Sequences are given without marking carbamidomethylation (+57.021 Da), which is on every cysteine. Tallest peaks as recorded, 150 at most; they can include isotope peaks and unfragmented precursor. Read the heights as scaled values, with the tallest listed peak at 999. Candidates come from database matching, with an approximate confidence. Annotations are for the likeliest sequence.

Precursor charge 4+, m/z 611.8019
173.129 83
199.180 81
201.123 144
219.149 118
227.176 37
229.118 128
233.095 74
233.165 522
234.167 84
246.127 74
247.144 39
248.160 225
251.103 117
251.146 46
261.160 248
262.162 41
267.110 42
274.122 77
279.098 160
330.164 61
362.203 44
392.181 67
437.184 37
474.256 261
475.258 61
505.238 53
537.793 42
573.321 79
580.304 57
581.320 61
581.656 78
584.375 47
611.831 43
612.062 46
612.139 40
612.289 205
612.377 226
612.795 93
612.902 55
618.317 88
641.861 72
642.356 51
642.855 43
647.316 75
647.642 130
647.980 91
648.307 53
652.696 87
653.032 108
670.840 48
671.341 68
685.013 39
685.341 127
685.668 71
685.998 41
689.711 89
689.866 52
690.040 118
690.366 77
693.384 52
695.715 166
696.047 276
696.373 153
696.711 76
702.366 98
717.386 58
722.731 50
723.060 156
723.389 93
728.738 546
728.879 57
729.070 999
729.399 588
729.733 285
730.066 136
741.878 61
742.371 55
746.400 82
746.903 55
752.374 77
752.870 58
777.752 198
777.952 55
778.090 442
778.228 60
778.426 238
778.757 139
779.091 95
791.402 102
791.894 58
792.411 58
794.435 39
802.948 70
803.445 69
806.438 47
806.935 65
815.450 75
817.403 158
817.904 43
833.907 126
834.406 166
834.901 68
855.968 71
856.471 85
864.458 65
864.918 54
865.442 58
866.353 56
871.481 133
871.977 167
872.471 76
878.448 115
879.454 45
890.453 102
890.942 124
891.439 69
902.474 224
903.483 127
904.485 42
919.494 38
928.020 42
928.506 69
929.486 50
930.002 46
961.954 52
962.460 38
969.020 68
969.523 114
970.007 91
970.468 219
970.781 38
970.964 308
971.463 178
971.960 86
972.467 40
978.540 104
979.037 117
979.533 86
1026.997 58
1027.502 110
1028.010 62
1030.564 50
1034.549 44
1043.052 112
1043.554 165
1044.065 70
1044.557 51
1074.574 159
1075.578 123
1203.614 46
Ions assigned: 362.20 is y3 +SQK | 878.45 is y8 | 1074.57 is y10 +PV | 537.79 is y10²⁺ | 1203.61 is y11 +E | 670.84 is y12²⁺ +H | 752.37 is y13²⁺ +Y | 833.91 is y14²⁺ +Y | 890.45 is y15²⁺ +L | 970.47 is y16²⁺ +C | 647.32 is y16³⁺ | 1027.00 is y17²⁺ +L | 685.01 is y17³⁺ | 279.10 is b2 +YD | 392.18 is b3 +L | 961.95 is y16-NH3²⁺ | 251.10 is a2 | 671.34 is y12²⁺ isotope | 752.87 is y13²⁺ isotope | 834.41 is y14²⁺ isotope | 834.90 is y14²⁺ 2nd isotope | 879.45 is y8 isotope | 962.46 is y16-NH3²⁺ isotope | 970.96 is y16²⁺ isotope | 971.46 is y16²⁺ 2nd isotope | 971.96 is y16²⁺ 3rd isotope | 1027.50 is y17²⁺ isotope | 1028.01 is y17²⁺ 2nd isotope | 1075.58 is y10 isotope
Proposed sequence: YDLLCLYYHEPVSSDKVSQK
Estimated probability: 90%
Mods: only the fixed ones; Chemical formula: C110H166N26O35S; Theoretical neutral mass: 2443.1730 Da; Error: +2.3 ppm; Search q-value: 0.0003; Observed mass: 2443.178 Da; Order taken from the database: Y1-D2, P11-V12, S13-V17, S18-K20
Probably co-isolated: LFVETLHITKTMKSIEVPETK (4+), giving 248.16 is y2 | 261.16 is b2 | 474.26 is y4 | 573.32 is y5 | 702.37 is y6 | 815.45 is y7

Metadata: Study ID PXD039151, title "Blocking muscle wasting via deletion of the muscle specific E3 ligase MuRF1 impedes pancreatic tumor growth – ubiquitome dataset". organism=Mus musculus. Sample conditions: material: tibialis anterior muscle (pooled); extract: diGly (K-ε-GG) ubiquitin remnant peptide enrichment. Proteolytic enzyme: trypsin. Note that the data were acquired on Orbitrap Fusion Lumos with HCD fragmentation.